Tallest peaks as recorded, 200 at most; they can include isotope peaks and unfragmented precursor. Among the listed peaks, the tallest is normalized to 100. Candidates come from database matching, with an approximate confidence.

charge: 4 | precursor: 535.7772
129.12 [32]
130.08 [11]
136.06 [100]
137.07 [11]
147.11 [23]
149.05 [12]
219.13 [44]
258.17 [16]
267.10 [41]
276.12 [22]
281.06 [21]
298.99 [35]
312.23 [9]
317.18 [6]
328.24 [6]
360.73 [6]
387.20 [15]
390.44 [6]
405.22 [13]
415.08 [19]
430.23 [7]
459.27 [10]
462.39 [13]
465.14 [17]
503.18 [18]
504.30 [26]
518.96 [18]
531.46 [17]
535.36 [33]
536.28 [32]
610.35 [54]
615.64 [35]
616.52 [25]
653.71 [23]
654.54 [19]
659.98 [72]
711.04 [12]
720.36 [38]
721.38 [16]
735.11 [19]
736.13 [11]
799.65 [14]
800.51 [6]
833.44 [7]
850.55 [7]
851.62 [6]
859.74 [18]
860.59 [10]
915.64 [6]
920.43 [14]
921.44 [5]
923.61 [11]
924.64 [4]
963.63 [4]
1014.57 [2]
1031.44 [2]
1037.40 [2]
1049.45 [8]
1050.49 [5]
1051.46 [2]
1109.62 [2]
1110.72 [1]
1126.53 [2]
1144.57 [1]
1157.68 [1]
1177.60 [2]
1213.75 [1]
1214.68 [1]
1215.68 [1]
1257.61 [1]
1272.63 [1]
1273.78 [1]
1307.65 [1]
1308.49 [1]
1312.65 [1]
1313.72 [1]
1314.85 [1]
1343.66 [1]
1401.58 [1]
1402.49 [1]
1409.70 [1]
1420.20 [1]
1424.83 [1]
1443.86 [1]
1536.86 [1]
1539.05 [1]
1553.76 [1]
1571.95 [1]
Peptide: YMQGLKELKESLSEVEEK
Confidence: confident
Molecular formula: C93H154N22O33S | Calculated monoisotopic mass: 2139.0769 Da | Intensity explained: 45% | Cleavages seen: 12 of 17 | Organism: Mus musculus | Observed mass: 2139.080 Da
Ion assignments:
ion	m/z
imm(Y)	136.06
y17+++	659.98
a2	267.10
y6	720.36
y1-H2O	129.12
y4	504.30
y1	147.11
y2	276.12
y15++ or b15-H2O++	859.74
parent-H2O++++	531.46
y2-H2O	258.17
y3-H2O	387.20
y8	920.43
y3	405.22
b12++	711.04
y16++	923.61
y9	1049.45
y5++	317.18
y6++	360.73
y8 M+1	921.44
y9 M+1	1050.49
b8	963.63
y10	1177.60
b11	1307.65
b11 M+1	1308.49

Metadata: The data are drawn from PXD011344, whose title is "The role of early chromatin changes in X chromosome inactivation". The biological material was derived from Mus musculus. Nuclear extracts, anti-FLAG M2 magnetic bead IP, on-bead trypsin/LysC digestion, C18 StageTip desalting; nano-LC on 50 cm C18 column, 100 min gradient, Orbitrap Fusion with HCD fragmentation and ion trap MS2; label-free quantification. Recorded for this sample: strain: TX1072 female embryonic stem cell line or derived clone; material: embryonic stem cell nuclear extract; extract: anti-FLAG immunoprecipitation, on-bead digest. The peptides result from digestion with trypsin. Fragmentation by HCD; spectra measured on Orbitrap Fusion. Fragments were measured at unit resolution, so match them within 0.5 m/z.